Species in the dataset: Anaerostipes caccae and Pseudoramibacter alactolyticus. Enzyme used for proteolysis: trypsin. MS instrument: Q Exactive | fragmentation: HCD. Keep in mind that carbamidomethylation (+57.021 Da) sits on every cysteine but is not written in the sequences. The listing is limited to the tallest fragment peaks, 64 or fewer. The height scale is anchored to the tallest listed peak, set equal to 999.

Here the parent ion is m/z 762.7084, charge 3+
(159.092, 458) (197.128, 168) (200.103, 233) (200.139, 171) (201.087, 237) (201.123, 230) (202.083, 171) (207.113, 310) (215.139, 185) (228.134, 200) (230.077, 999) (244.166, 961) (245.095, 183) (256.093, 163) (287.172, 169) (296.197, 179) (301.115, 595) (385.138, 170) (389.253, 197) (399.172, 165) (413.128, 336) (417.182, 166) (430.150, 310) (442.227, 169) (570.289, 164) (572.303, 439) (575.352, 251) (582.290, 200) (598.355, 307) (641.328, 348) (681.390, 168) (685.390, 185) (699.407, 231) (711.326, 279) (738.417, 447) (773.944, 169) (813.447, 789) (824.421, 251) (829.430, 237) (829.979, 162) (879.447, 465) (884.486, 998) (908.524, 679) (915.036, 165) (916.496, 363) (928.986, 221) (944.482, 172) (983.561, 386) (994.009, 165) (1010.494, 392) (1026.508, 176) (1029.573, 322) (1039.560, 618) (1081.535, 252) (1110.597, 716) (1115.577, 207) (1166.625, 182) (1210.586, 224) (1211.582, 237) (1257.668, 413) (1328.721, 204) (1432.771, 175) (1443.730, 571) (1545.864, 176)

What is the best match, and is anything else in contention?
- DNAEVTGGVDAFAMGIYSVNKK - 0.99

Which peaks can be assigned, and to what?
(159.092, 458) [?] (197.128, 168) [?] (200.103, 233) [?] (200.139, 171) [?] (201.087, 237) [?] (201.123, 230) [?] (202.083, 171) [a2] (207.113, 310) [?] (215.139, 185) [?] (228.134, 200) [?] (230.077, 999) [b2] (244.166, 961) [?] (245.095, 183) [?] (256.093, 163) [?] (287.172, 169) [?] (296.197, 179) [?] (301.115, 595) [b3] (385.138, 170) [?] (389.253, 197) [y3] (399.172, 165) [?] (413.128, 336) [b4-NH3] (417.182, 166) [?] (430.150, 310) [?] (442.227, 169) [?] (570.289, 164) [?] (572.303, 439) [?] (575.352, 251) [y5] (582.290, 200) [?] (598.355, 307) [?] (641.328, 348) [?] (681.390, 168) [?] (685.390, 185) [?] (699.407, 231) [?] (711.326, 279) [?] (738.417, 447) [y6] (773.944, 169) [?] (813.447, 789) [?] (824.421, 251) [?] (829.430, 237) [?] (829.979, 162) [?] (879.447, 465) [y17++] (884.486, 998) [?] (908.524, 679) [y8] (915.036, 165) [?] (916.496, 363) [?] (928.986, 221) [y18++] (944.482, 172) [?] (983.561, 386) [?] (994.009, 165) [?] (1010.494, 392) [?] (1026.508, 176) [?] (1029.573, 322) [?] (1039.560, 618) [y9] (1081.535, 252) [?] (1110.597, 716) [y10] (1115.577, 207) [?] (1166.625, 182) [?] (1210.586, 224) [?] (1211.582, 237) [?] (1257.668, 413) [y11] (1328.721, 204) [y12] (1432.771, 175) [?] (1443.730, 571) [y13] (1545.864, 176) [?]

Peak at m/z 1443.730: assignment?
Assignment for m/z 1443.730: y13, i.e. the last 13 residues (DAFAMGIYSVNKK), charge 1+.

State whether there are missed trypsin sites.
1 left uncut: after K21.

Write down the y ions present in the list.
y3, y5, y6, y8, y9, y10, y11, y12, y13, y17 and y18.